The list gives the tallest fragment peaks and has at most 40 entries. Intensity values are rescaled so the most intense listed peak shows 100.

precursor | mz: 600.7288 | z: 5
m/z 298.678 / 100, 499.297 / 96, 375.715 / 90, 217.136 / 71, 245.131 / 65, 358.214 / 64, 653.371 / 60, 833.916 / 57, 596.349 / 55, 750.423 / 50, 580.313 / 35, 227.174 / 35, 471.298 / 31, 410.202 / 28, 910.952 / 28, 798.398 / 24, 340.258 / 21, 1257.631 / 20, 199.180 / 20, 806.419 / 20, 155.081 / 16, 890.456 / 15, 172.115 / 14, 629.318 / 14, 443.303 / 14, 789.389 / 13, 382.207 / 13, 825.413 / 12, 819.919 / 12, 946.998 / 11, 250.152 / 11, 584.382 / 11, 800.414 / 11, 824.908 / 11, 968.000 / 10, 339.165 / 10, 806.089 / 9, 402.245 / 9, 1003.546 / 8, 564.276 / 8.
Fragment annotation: 155.08 (int(PG)); 199.18 (int(LL-CO)); 217.14 (a2); 227.17 (int(LL)); 245.13 (b2); 250.15 (y5^2+); 298.68 (y6^2+); 339.17 (int(PPSG)); 340.26 (int(LLL)); 358.21 (b3); 375.72 (y8^2+); 402.25 (y4); 410.20 (int(PPSGA)); 443.30 (a4); 471.30 (b4); 499.30 (y5); 580.31 (y13^2+); 584.38 (b5); 596.35 (y6); 653.37 (y7); 750.42 (y8); 806.09 (y26^3+); 806.42 (y26^3+ isotope)
Suggested sequence: MLLLLPEAGRPALSPGHSPPSGAPGPPAGVR
Probability: 90%
Alternative assignments: none close
PTMs: none; Error: -3.3 ppm; Bonds covered: 10 of 30; Protein: von Willebrand factor C and EGF domain-containing protein (VWCE, Q96DN2); Species: Homo sapiens; Neutral mass: 2998.608 Da; Order not fixed by the main ion series: M1-L2, P6-S18, P19-A23, A28-R31

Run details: Source species: Homo sapiens. Proteins were proteolysed with trypsin. Fragmentation type: HCD.